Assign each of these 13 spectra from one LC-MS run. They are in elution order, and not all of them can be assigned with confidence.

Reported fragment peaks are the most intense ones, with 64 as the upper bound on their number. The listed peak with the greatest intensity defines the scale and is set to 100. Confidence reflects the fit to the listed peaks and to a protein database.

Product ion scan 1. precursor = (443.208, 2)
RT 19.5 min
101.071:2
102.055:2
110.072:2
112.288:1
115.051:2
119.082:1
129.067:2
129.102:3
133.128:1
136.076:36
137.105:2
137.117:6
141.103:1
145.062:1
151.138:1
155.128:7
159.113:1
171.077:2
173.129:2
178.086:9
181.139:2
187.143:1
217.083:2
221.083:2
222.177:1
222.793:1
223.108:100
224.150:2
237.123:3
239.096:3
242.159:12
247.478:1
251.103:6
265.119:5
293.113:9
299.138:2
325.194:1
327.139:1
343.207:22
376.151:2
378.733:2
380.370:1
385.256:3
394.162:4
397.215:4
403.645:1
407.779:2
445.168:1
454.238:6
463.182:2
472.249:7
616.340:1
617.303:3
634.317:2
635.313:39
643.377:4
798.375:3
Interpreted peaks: 155.13 = y(1) +K[Label:13C(6)15N(2)] | 242.16 = y(2) +S | 343.21 = y(3) +T | 472.25 = y(4) +E | 635.31 = y(5) +Y | 798.38 = y(6) +Y | 251.10 = b(2) +SY | 137.12 = y(1)-H2O | 224.15 = y(2)-H2O | 325.19 = y(3)-H2O | 454.24 = y(4)-H2O | 617.30 = y(5)-H2O | 223.11 = a(2) | 265.12 = int. YE-CO | 293.11 = int. YE | 376.15 = int. YET-H2O | 394.16 = int. YET | 102.06 = imm(E) | 136.08 = imm(Y)
Call: SYYETSK[Label:13C(6)15N(2)] [secure]
Monoisotopic mass: 884.4007 Da
Intensity explained: 78%

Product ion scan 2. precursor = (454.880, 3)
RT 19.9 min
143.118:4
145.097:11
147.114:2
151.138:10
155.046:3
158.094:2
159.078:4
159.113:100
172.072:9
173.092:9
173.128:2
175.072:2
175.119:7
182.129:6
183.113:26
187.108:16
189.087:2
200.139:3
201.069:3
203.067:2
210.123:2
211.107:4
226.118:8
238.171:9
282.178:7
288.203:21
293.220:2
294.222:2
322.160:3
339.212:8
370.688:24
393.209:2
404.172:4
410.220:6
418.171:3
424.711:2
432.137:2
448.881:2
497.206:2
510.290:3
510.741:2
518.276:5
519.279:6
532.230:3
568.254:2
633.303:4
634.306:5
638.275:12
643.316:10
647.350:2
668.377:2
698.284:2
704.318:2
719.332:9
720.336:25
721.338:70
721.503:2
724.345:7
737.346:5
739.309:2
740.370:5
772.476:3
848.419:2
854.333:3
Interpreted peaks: 151.14 = y(1) +K[Label:2H(4)] | 282.18 = y(2) +M | 510.29 = y(4) +VE | 647.35 = y(5) +H | 848.42 = y(7) +NS | 424.71 = y(7)++ | 510.74 = y(9)++ +GD | 568.25 = y(10)++ +D | 393.21 = y(3)-H2O | 210.12 = b(2)-H2O | 211.11 = b(2)-NH3 | 497.21 = b(5)-H2O | 418.17 = b(8)-H2O++ | 532.23 = b(10)-H2O++ | 200.14 = a(2) | 448.88 = p-H2O+++
Call: QVDGDNSHVEMK[Label:2H(4)] [probable]
Monoisotopic mass: 1361.6183 Da
Intensity explained: 10%

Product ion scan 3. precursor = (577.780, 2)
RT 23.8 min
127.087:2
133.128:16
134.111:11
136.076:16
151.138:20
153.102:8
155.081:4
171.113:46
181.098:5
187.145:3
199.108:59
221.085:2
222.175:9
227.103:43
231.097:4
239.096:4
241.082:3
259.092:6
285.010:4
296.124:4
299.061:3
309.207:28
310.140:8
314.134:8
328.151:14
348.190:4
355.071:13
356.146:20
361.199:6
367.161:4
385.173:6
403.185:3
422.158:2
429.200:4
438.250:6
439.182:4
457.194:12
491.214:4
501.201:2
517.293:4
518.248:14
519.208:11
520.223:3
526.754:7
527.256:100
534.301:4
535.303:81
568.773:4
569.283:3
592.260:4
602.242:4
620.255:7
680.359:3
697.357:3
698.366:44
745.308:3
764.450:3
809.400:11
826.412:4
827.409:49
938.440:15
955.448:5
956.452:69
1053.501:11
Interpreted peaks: 151.14 = y(1) +K[Label:2H(4)] | 222.18 = y(2) +A | 309.21 = y(3) +S | 438.25 = y(4) +E | 535.30 = y(5) +P | 698.37 = y(6) +Y | 827.41 = y(7) +E | 956.45 = y(8) +E | 1053.50 = y(9) +P | 527.26 = y(9)++ | 199.11 = b(2) +TP | 328.15 = b(3) +E | 457.19 = b(4) +E | 620.26 = b(5) +Y | 133.13 = y(1)-H2O | 134.11 = y(1)-NH3 | 517.29 = y(5)-H2O | 680.36 = y(6)-H2O | 809.40 = y(7)-H2O | 938.44 = y(8)-H2O | 518.25 = y(9)-H2O++ | 181.10 = b(2)-H2O | 310.14 = b(3)-H2O | 439.18 = b(4)-H2O | 602.24 = b(5)-H2O | 171.11 = a(2) | 429.20 = a(4) | 592.26 = a(5) | 568.77 = p-H2O++ | 227.10 = int. PE | 231.10 = int. EE-CO | 241.08 = int. EE-H2O | 259.09 = int. EE | 296.12 = int. PES-H2O | 314.13 = int. PES | 356.15 = int. PEE | 385.17 = int. PESA | 422.16 = int. EEY | 519.21 = int. PEEY | 745.31 = int. PEEYPE | 136.08 = imm(Y)
Call: TPEEYPESAK[Label:2H(4)] [secure]
Monoisotopic mass: 1153.5441 Da
Intensity explained: 89%

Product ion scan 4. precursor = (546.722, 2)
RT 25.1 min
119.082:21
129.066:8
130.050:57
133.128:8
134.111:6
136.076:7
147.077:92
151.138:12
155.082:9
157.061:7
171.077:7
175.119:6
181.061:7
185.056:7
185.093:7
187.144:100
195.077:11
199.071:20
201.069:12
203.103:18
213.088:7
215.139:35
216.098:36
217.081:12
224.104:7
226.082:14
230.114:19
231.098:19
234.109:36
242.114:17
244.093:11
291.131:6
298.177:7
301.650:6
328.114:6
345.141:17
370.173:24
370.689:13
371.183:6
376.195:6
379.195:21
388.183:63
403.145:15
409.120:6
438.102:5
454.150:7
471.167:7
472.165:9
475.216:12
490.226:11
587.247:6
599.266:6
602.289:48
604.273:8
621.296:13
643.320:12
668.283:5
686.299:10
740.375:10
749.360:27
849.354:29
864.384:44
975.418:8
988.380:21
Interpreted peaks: 151.14 = y(1) +K[+4.0251] | 379.20 = y(2) +C[+125.0477] | 621.30 = y(4) +NQ | 849.35 = y(5) +C[+125.0477] | 244.09 = b(2) +NE | 133.13 = y(1)-H2O | 134.11 = y(1)-NH3 | 490.23 = y(3)-NH3 | 604.27 = y(4)-NH3 | 226.08 = b(2)-H2O | 216.10 = a(2)
Call: NEC[+125.0477]NQC[+125.0477]K[+4.0251] [favoured]

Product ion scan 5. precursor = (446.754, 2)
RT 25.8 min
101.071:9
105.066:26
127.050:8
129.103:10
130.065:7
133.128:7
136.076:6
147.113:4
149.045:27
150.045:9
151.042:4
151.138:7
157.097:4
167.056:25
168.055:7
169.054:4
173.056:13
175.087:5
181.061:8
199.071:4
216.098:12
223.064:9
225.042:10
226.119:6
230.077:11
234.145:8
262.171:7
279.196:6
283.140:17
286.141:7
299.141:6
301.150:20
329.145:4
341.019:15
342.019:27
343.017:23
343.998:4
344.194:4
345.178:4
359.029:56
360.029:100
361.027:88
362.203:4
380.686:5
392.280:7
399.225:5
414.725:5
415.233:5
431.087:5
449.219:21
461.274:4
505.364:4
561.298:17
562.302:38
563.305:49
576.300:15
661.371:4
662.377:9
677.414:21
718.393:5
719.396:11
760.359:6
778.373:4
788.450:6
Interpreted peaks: 151.14 = y(1) +K[Label:2H(4)] | 279.20 = y(2) +Q | 392.28 = y(3) +L | 505.36 = y(4) +I | 677.41 = y(6) +GD | 216.10 = b(2) +SQ | 133.13 = y(1)-H2O | 262.17 = y(2)-NH3 | 788.45 = y(7)-NH3 | 199.07 = b(2)-NH3 | 101.07 = imm(Q)
Call: SQGDILQK[Label:2H(4)] [favoured]

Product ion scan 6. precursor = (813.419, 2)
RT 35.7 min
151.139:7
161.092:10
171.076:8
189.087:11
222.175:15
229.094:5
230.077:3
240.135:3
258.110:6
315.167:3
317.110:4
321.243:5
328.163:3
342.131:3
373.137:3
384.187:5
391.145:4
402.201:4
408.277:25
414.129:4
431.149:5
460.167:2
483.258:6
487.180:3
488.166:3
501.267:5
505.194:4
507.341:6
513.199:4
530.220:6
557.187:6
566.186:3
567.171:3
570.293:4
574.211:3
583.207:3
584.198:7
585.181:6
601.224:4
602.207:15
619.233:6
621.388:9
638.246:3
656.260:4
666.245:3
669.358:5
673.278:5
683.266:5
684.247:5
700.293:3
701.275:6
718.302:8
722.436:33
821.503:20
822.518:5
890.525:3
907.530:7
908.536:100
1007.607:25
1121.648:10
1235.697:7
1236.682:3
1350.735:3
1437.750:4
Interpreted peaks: 151.14 = y(1) +K[Label:2H(4)] | 222.18 = y(2) +A | 321.24 = y(3) +V | 408.28 = y(4) +S | 507.34 = y(5) +V | 621.39 = y(6) +N | 722.44 = y(7) +T | 821.50 = y(8) +V | 908.54 = y(9) +S | 1007.61 = y(10) +V | 1121.65 = y(11) +N | 1235.70 = y(12) +N | 1437.75 = y(14) +SD | 189.09 = b(2) +TS | 391.15 = b(4) +SD | 505.19 = b(5) +N | 619.23 = b(6) +N | 718.30 = b(7) +V | 890.53 = y(9)-H2O | 171.08 = b(2)-H2O | 258.11 = b(3)-H2O | 373.14 = b(4)-H2O | 487.18 = b(5)-H2O | 488.17 = b(5)-NH3 | 601.22 = b(6)-H2O | 602.21 = b(6)-NH3 | 700.29 = b(7)-H2O | 701.28 = b(7)-NH3 | 161.09 = a(2) | 229.09 = int. NN | 230.08 = int. DN | 315.17 = int. VTN | 317.11 = int. SDN | 328.16 = int. NNV | 402.20 = int. SVTN
Call: TSSDNNVSVTNVSVAK[Label:2H(4)] [secure]
Monoisotopic mass: 1624.8206 Da
Intensity explained: 75%

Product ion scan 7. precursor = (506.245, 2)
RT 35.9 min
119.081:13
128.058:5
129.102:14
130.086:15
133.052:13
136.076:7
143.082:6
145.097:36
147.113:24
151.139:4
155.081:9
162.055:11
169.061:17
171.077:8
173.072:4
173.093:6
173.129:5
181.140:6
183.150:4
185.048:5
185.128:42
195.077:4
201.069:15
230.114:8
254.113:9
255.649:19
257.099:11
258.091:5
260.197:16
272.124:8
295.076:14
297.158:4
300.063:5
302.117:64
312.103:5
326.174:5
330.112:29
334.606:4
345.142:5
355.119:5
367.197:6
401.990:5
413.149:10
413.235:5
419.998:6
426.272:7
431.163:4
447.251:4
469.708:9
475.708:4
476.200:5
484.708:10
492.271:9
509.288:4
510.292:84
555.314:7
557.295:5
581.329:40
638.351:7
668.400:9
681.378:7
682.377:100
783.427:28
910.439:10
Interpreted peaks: 185.13 = y(1) +R[+10.0083] | 413.24 = y(3) +LD | 510.29 = y(4) +P | 255.65 = y(4)++ | 581.33 = y(5) +A | 682.38 = y(6) +T | 910.44 = y(7) +C[+125.0477] | 330.11 = b(2) +TC[+125.0477] | 431.16 = b(3) +T | 312.10 = b(2)-H2O | 413.15 = b(3)-H2O | 302.12 = a(2) | 145.10 = int. TA-CO | 155.08 = int. TA-H2O | 173.09 = int. TA | 326.17 = int. PLD
Call: TC[+125.0477]TAPLDR[+10.0083] [probable]

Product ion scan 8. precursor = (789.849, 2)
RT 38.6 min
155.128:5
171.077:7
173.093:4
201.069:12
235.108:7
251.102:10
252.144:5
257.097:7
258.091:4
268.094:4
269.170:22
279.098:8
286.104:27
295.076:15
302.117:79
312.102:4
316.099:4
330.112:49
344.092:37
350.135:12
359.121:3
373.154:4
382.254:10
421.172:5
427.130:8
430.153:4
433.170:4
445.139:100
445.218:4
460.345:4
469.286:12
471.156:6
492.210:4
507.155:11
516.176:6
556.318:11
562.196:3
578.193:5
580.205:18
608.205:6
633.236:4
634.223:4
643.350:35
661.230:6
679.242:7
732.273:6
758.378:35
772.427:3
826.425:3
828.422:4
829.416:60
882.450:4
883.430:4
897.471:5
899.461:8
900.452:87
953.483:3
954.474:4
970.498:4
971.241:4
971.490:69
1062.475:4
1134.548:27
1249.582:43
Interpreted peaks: 155.13 = y(1) +K[+8.0142] | 269.17 = y(2) +N | 382.25 = y(3) +L | 469.29 = y(4) +S | 556.32 = y(5) +S | 643.35 = y(6) +S | 758.38 = y(7) +D | 829.42 = y(8) +A | 900.45 = y(9) +A | 971.49 = y(10) +A | 1134.55 = y(11) +Y | 1249.58 = y(12) +D | 330.11 = b(2) +TC[+125.0477] | 445.14 = b(3) +D | 608.21 = b(4) +Y | 679.24 = b(5) +A | 252.14 = y(2)-NH3 | 882.45 = y(9)-H2O | 883.43 = y(9)-NH3 | 953.48 = y(10)-H2O | 312.10 = b(2)-H2O | 427.13 = b(3)-H2O | 661.23 = b(5)-H2O | 732.27 = b(6)-H2O | 302.12 = a(2) | 580.21 = a(4) | 235.11 = int. YA | 251.10 = int. DY-CO | 279.10 = int. DY | 316.10 = int. C[+125.0477]D-CO | 344.09 = int. C[+125.0477]D | 350.14 = int. DYA | 421.17 = int. DYAA | 507.16 = int. C[+125.0477]DY | 578.19 = int. C[+125.0477]DYA
Call: TC[+125.0477]DYAAADSSSLNK[+8.0142] [probable]

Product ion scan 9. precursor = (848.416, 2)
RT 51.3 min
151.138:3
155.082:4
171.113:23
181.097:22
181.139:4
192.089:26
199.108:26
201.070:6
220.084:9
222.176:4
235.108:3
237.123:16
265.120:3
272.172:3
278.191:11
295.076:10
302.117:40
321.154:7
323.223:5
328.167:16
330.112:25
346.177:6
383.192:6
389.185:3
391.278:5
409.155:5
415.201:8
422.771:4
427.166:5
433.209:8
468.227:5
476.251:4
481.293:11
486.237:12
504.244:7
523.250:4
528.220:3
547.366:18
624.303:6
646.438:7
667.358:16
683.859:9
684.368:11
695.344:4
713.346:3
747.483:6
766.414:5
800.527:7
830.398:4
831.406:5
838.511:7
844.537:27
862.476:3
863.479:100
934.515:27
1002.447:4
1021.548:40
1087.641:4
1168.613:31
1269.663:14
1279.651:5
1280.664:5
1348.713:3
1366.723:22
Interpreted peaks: 151.14 = y(1) +K[+4.0251] | 222.18 = y(2) +A | 323.22 = y(3) +T | 481.29 = y(5) +SA | 667.36 = y(7) +GE | 863.48 = y(9) +PV | 934.52 = y(10) +A | 1021.55 = y(11) +S | 1168.61 = y(12) +F | 1269.66 = y(13) +T | 1366.72 = y(14) +P | 683.86 = y(14)++ | 330.11 = b(2) +TC[+125.0477] | 427.17 = b(3) +P | 1348.71 = y(14)-H2O | 409.16 = b(3)-H2O | 302.12 = a(2) | 171.11 = int. PT-CO | 181.10 = int. PT-H2O | 199.11 = int. PT | 235.11 = int. FS | 328.17 = int. PTF-H2O | 346.18 = int. PTF | 383.19 = int. PVGE | 433.21 = int. PTFS | 504.24 = int. PTFSA
Call: TC[+125.0477]PTFSAPVGESATAK[+4.0251] [probable]

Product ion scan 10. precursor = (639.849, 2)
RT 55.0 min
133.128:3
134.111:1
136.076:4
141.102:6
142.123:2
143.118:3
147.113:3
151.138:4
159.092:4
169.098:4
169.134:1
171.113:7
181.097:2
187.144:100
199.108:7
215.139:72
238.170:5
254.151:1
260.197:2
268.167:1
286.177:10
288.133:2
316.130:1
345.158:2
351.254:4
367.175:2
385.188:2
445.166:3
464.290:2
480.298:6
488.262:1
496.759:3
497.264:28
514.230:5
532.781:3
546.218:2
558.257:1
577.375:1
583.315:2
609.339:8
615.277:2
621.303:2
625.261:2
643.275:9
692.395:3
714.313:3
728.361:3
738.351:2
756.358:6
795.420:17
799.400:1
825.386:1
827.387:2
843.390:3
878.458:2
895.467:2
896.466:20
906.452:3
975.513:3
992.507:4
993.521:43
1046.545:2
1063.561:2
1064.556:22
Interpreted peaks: 151.14 = y(1) +K[Label:2H(4)] | 238.17 = y(2) +S | 351.25 = y(3) +L | 480.30 = y(4) +E | 609.34 = y(5) +E | 795.42 = y(6) +W | 896.47 = y(7) +T | 993.52 = y(8) +P | 497.26 = y(8)++ | 1064.56 = y(9) +A | 532.78 = y(9)++ | 215.14 = b(2) +TL | 286.18 = b(3) +A | 799.40 = b(7) | 133.13 = y(1)-H2O | 134.11 = y(1)-NH3 | 878.46 = y(7)-H2O | 975.51 = y(8)-H2O | 488.26 = y(8)-H2O++ | 1046.55 = y(9)-H2O | 268.17 = b(3)-H2O | 187.14 = a(2) | 141.10 = int. AP-CO | 169.10 = int. AP | 171.11 = int. PT-CO | 181.10 = int. PT-H2O | 199.11 = int. PT | 288.13 = int. TW | 316.13 = int. WE | 367.18 = int. PTW-H2O | 385.19 = int. PTW | 514.23 = int. PTWE | 546.22 = int. TWEE | 558.26 = int. WEEL | 643.28 = int. PTWEE | 756.36 = int. PTWEEL | 159.09 = imm(W)
Call: TLAPTWEELSK[Label:2H(4)] [secure]
Monoisotopic mass: 1277.6805 Da
Intensity explained: 87%

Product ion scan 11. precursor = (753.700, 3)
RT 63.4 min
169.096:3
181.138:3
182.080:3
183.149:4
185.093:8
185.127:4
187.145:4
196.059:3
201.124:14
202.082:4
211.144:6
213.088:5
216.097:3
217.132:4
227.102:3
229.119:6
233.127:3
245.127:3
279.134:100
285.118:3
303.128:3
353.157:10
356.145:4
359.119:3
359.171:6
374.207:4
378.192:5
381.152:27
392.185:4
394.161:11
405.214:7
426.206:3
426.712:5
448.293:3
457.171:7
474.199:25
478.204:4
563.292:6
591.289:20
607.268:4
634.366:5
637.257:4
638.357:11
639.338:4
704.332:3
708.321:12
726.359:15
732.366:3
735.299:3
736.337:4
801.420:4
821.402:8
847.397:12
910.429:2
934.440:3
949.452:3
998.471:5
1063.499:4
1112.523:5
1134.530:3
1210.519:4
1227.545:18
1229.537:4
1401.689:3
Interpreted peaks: 185.13 = y(1) +R[Label:13C(6)15N(4)] | 405.21 = y(3) +YG | 607.27 = y(5) +SD | 708.32 = y(6) +T | 821.40 = y(7) +L | 949.45 = y(8) +Q | 1063.50 = y(9) +N | 1134.53 = y(10) +A | 1401.69 = y(13) +GPL | 202.08 = b(2) +SN | 303.13 = b(3) +T | 285.12 = b(3)-H2O
Call: SNTSPEELGPLANQLTSDYGR[Label:13C(6)15N(4)] [probable]
Monoisotopic mass: 2258.0690 Da
Intensity explained: 11%

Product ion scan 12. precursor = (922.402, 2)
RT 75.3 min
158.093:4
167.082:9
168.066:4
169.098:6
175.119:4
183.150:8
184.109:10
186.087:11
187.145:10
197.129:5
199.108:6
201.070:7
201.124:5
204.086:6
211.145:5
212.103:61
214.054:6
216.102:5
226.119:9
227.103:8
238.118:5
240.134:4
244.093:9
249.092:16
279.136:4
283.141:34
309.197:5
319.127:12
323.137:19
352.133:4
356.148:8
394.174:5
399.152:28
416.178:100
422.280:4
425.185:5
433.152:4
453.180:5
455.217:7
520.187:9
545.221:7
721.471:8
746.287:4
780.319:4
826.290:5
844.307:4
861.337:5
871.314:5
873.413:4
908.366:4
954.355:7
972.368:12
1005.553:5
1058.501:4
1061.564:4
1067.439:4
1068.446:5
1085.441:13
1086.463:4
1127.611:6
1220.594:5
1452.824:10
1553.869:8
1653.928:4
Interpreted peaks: 319.13 = y(3) +NAD | 416.18 = y(4) +P | 545.22 = y(5) +E | 249.09 = b(2) +TM[+15.9949] | 453.18 = b(4) +GF | 844.31 = b(6) +C[+125.0477]Y | 972.37 = b(7) +Q | 1085.44 = b(8) +I | 399.15 = y(4)-NH3 | 826.29 = b(6)-H2O | 908.37 = b(7)-CH4SO | 954.36 = b(7)-H2O | 1067.44 = b(8)-H2O | 425.19 = a(4) | 283.14 = int. PNA | 352.13 = int. M[+15.9949]GF | 520.19 = int. C[+125.0477]YQ | 1068.45 = b(8)-H2O 13C
Call: TM[+15.9949]GFC[+125.0477]YQILTEPNAD [probable]

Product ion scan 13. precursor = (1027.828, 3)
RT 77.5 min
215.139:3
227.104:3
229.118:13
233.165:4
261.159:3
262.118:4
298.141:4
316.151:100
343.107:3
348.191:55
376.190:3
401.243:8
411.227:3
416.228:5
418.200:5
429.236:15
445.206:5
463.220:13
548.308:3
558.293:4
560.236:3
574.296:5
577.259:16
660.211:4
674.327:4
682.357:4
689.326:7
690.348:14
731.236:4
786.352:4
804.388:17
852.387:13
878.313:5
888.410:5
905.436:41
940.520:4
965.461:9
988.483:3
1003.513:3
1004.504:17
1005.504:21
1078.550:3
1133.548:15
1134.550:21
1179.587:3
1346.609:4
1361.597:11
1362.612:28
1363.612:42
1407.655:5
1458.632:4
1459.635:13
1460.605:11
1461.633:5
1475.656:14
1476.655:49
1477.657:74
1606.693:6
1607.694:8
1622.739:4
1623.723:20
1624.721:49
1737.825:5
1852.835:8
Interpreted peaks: 416.23 = y(4) | 574.30 = y(6) +SA | 689.33 = y(7) +D | 852.39 = y(8) +Y | 965.46 = y(9) +L | 1078.55 = y(10) +L | 1179.59 = y(11) +T | 1407.66 = y(12) +C[+125.0477] | 215.14 = b(2) +TL | 1133.55 = b(11) | 1134.55 = b(11) 13C
Call: TLGADDTM[+15.9949]LAKDPASGIC[+125.0477]TLLYDSAPSGR as its M+1 isotope [probable]

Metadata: The sample derives from Homo sapiens. SILAC HAP1 lysates (RIPA, 500 mM NaCl, sonication) pooled 1:1:1, acetone precipitated, trypsin digested; diGly antibody or TiO2 enrichment, SCX fractionation, StageTips; nanoLC C18 55 cm, DDA top15 HCD on Orbitrap. Sample details: strain: HAP1; material: cells; dose: 5 µM; time: 4 hours; extract: diGly (ubiquitin remnant) peptide enrichment. The protease used was trypsin. Note that the data were acquired on Q Exactive Plus with HCD fragmentation.